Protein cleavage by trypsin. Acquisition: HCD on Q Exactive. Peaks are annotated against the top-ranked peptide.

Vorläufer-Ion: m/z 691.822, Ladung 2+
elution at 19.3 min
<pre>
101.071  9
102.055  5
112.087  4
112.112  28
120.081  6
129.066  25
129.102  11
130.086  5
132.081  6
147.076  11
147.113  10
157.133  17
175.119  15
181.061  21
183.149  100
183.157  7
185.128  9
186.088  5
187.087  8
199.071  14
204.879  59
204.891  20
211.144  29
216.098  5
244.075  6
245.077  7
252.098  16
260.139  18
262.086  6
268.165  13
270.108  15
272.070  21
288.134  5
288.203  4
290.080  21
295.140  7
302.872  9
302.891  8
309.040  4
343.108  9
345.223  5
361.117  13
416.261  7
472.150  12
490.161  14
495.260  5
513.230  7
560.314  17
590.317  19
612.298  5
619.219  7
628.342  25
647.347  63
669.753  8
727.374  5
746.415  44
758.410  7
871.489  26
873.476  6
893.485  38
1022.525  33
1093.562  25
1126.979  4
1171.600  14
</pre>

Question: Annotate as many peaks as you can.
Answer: y1 at 175.119, y2 at 288.203, y3 at 416.261, y5 at 560.314, y6 at 647.347, y7 at 746.415, y8 at 893.485, y9 at 1022.525, y10 at 1093.562, b2 at 290.080, b3 at 361.117, b4 at 490.161, b2-H2O at 272.070, b3-H2O at 343.108, b4-H2O at 472.150, b5-H2O at 619.219, a1 at 102.055, a2 at 262.086, imm(Q) at 101.071, imm(R-NH3) at 112.087, imm(F) at 120.081

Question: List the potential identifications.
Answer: {"[+42.0106]-SC[+57.0215]AEFVSGSQLR": "85%"}

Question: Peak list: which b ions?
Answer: b2, b3 and b4.

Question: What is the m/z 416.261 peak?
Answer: Peak at m/z 416.261, assigned y3: the last 3 residues (QLR), charge 1+.